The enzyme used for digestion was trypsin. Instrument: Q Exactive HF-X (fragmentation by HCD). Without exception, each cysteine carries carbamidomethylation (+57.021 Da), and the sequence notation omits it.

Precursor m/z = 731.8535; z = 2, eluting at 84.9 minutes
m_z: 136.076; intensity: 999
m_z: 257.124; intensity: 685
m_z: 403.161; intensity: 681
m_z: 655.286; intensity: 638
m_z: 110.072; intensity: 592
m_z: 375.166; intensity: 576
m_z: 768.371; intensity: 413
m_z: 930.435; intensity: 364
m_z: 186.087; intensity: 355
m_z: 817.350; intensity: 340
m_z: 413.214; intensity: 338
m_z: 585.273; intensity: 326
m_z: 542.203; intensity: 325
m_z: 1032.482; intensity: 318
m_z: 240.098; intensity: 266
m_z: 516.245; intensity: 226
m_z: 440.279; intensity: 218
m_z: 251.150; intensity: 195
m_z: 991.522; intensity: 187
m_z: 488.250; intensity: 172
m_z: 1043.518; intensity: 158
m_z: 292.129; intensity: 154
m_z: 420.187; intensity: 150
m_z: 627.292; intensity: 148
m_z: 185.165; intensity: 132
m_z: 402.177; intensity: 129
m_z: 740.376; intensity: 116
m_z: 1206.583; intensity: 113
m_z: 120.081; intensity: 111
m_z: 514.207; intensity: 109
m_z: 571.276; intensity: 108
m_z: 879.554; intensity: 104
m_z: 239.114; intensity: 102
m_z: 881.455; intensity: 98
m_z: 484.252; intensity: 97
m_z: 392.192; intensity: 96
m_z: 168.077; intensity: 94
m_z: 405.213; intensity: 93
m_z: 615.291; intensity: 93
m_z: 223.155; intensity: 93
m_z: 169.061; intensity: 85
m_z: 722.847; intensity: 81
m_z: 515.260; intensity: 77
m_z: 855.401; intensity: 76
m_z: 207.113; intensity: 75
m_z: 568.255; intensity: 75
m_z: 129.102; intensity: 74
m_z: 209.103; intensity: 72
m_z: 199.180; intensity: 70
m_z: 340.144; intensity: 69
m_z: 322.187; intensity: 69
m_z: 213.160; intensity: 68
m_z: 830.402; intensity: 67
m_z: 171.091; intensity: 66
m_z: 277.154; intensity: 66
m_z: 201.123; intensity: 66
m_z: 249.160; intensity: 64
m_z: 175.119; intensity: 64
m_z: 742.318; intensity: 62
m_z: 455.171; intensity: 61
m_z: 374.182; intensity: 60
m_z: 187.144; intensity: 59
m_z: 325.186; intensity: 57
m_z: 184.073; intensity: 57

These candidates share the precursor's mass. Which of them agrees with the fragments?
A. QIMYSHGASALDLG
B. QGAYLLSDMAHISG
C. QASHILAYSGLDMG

B: QGAYLLSDMAHISG. b and y ions matched in the spectrum: 1 for A, 10 for B and 1 for C.

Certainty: 0.99
Interpreted peaks:
- 110.072: immonium H
- 136.076: immonium Y
- 168.077: b2-H2O
- 169.061: b2-NH3
- 186.087: b2
- 201.123: int LS
- 209.103: int AH
- 223.155: int HI-CO
- 239.114: b3-H2O
- 240.098: b3-NH3
- 249.160: int YL-CO
- 251.150: int HI
- 257.124: b3
- 277.154: int YL
- 292.129: int GAY
- 322.187: int AHI
- 340.144: int MAH
- 392.192: a4
- 402.177: b4-H2O
- 403.161: b4-NH3
- 405.213: int GAYL
- 413.214: y4
- 420.187: b4
- 455.171: int DMAH
- 484.252: y5
- 515.260: b5-H2O
- 516.245: b5-NH3
- 585.273: b11-H2O++
- 615.291: y6
- 722.847: precursor-H2O++
- 817.350: y8
- 830.402: b8-H2O
- 930.435: y9
- 1032.482: b10-H2O
- 1043.518: y10
- 1206.583: y11